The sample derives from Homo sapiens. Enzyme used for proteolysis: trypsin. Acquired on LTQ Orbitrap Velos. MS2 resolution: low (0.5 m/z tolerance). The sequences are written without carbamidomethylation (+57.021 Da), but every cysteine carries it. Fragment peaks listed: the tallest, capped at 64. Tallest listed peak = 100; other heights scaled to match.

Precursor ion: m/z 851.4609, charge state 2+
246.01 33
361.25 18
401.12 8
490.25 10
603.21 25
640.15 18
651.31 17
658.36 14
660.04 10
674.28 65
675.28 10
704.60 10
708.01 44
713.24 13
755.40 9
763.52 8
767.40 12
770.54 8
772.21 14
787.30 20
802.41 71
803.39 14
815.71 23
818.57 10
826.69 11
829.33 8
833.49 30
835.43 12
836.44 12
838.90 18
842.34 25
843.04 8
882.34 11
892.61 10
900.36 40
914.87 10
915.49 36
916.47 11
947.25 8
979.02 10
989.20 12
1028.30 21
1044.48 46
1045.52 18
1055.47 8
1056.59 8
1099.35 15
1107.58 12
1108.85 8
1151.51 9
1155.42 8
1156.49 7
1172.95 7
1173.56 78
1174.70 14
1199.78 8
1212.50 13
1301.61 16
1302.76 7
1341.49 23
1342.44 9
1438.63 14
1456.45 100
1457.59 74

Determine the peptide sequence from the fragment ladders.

Since the precursor at m/z 851.4609 has charge 2+, its neutral mass is 1700.907 Da.

For the y series, read from the C-terminus and start from water plus a proton (19.018):
y2 246.01: +226.99 = a gap consistent with A + R, or K/Q + V, or L/I + N
y3 361.25: +115.24 = D
y4 490.25: +129.00 = E
y5 603.21: +112.96 = L/I
y6 674.28: +71.07 = A
y7 802.41: +128.13 = K/Q
y8 915.49: +113.08 = L/I
y9 1044.48: +128.99 = E
y10 1173.56: +129.08 = E
y11 1301.61: +128.05 = K/Q
Gap between the last y ion and the whole peptide (MH+): 400.30 = a gap, not read here

b ladder, read from the N-terminal end, beginning with a proton (1.007):
b ion 401.12: +400.11 = a gap, not read here
b ion 658.36: +257.24 = a gap consistent with A + W, or C(+57.02) + P, or E + K/Q, or R + T
b ion 787.30: +128.94 = E
b ion 900.36: +113.06 = L/I
b ion 1028.30: +127.94 = K/Q
b ion 1099.35: +71.05 = A
b ion 1212.50: +113.15 = L/I
b ion 1341.49: +128.99 = E
b ion 1456.45: +114.96 = D
The whole peptide (MH+ - H2O) lies 227.45 above the last b ion, matching a gap consistent with A + R, or K/Q + V, or L/I + N

Combined: (400.11 Da)(K/Q)EEL(K/Q)ALED(226.99 Da). These steps give only the mass of each gap. Leu and Ile weigh the same, so both are written L.

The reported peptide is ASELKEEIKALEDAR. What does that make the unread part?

The gap of 400.11 is ASEL, calculated 400.196.
The gap of 226.99 is AR, calculated 227.138.
The whole peptide comes to 1700.894 Da, against 1700.907 measured.

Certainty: 99%
Labelled peaks: 246.01 y2; 361.25 y3; 401.12 b4; 490.25 y4; 603.21 y5; 640.15 b6-H2O; 651.31 y11 2+; 658.36 b6; 674.28 y6; 675.28 y6 iso1; 708.01 y12 2+; 763.52 y13-H2O 2+; 787.30 b7; 802.41 y7; 803.39 y7 iso1; 842.34 prec-H2O 2+; 882.34 b8-H2O; 900.36 b8; 915.49 y8; 916.47 y8 iso1; 1028.30 b9; 1044.48 y9; 1045.52 y9 iso1; 1099.35 b10; 1155.42 y10-H2O; 1173.56 y10; 1174.70 y10 iso1; 1212.50 b11; 1301.61 y11; 1302.76 y11 iso1; 1341.49 b12; 1342.44 b12 iso1; 1438.63 b13-H2O; 1456.45 b13; 1457.59 b13 iso1